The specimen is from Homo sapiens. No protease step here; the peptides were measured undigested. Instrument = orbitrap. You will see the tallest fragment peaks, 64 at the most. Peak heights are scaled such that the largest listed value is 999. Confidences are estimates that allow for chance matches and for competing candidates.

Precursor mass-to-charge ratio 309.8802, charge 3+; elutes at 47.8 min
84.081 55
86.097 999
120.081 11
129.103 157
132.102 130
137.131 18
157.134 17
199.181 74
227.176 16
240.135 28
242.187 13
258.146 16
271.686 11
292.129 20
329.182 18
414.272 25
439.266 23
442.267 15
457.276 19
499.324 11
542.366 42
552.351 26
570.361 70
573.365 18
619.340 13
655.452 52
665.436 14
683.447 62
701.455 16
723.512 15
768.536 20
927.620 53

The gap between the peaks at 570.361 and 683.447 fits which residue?
Observed difference: 113.086. Matching residue: leucine or isoleucine (L/I). Residue mass: 113.084.

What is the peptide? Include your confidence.
IIKGTGIIL (high, 90%); alternatively KLAEKLLI (very low, 5%)
More than one peptide fits the precursor and some of the fragments.

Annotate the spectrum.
[(86.097, "imm L/I"), (132.102, "y1+"), (199.181, "a2+"), (570.361, "b6+"), (683.447, "b7+"), (84.081, "imm K-NH3"), (927.620, "p+"), (655.452, "a7+"), (542.366, "a6+"), (552.351, "b6-H2O+"), (329.182, "GTGI internal"), (573.365, "y6+"), (701.455, "y7+"), (227.176, "b2+"), (665.436, "b7-H2O+"), (242.187, "IK internal")]

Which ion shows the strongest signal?
For m/z 86.097, the assignment is imm L/I: the immonium ion of leucine or isoleucine.

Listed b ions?
b2, b6 and b7.

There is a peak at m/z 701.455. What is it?
Ion y7+ is the peak at m/z 701.455: the last 7 residues (KGTGIIL), charge 1+.